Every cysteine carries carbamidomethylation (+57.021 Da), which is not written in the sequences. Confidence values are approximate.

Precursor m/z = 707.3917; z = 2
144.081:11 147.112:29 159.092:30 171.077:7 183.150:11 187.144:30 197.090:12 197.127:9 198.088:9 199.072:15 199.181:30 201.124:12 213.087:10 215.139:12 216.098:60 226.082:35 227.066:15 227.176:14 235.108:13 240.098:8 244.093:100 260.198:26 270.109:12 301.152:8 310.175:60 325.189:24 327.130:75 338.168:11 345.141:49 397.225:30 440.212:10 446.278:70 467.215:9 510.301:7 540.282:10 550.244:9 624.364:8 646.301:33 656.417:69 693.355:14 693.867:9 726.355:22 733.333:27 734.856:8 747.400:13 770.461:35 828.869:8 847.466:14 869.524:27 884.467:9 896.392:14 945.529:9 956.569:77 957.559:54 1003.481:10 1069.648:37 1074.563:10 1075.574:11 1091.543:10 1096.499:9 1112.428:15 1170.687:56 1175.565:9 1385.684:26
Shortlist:
1) NETLSVNPIWIK [0.99]
Modified residues: none; Chemical formula: C65H104N16O19; Monoisotopic mass: 1412.7664 Da; Error: +1.8 ppm; Explained intensity: 60%; Backbone bonds with an ion: 9 of 11; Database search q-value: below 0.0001
Peaks accounted for:
144.081 11 unassigned
147.112 29 y1
159.092 30 immonium W
171.077 7 unassigned
183.150 11 unassigned
187.144 30 int TL-CO
197.090 12 unassigned
197.127 9 unassigned
198.088 9 unassigned
199.072 15 unassigned
199.181 30 unassigned
201.124 12 int LS
213.087 10 unassigned
215.139 12 int TL
216.098 60 a2
226.082 35 b2-H2O
227.066 15 b2-NH3
227.176 14 unassigned
235.108 13 unassigned
240.098 8 unassigned
244.093 100 b2
260.198 26 y2
270.109 12 unassigned
301.152 8 int SVN
310.175 60 unassigned
325.189 24 int NPI
327.130 75 b3-H2O
338.168 11 unassigned
345.141 49 b3
397.225 30 int PIW
440.212 10 b4-H2O
446.278 70 y3
467.215 9 unassigned
510.301 7 unassigned
540.282 10 unassigned
550.244 9 unassigned
624.364 8 unassigned
646.301 33 unassigned
656.417 69 y5
693.355 14 unassigned
693.867 9 unassigned
726.355 22 unassigned
733.333 27 unassigned
734.856 8 unassigned
747.400 13 unassigned
770.461 35 y6
828.869 8 unassigned
847.466 14 unassigned
869.524 27 y7
884.467 9 unassigned
896.392 14 unassigned
945.529 9 unassigned
956.569 77 y8
957.559 54 unassigned
1003.481 10 unassigned
1069.648 37 y9
1074.563 10 unassigned
1075.574 11 unassigned
1091.543 10 unassigned
1096.499 9 unassigned
1112.428 15 unassigned
1170.687 56 y10
1175.565 9 unassigned
1385.684 26 unassigned

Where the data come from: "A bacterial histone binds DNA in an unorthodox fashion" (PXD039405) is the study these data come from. Conditions of this sample: organism: Bdellovibrio bacteriovorus; material: cells; extract: whole cell extract; method: Q Exactive, HCD, 120 min gradient. The proteins had been digested by trypsin. Fragmentation was carried out by HCD.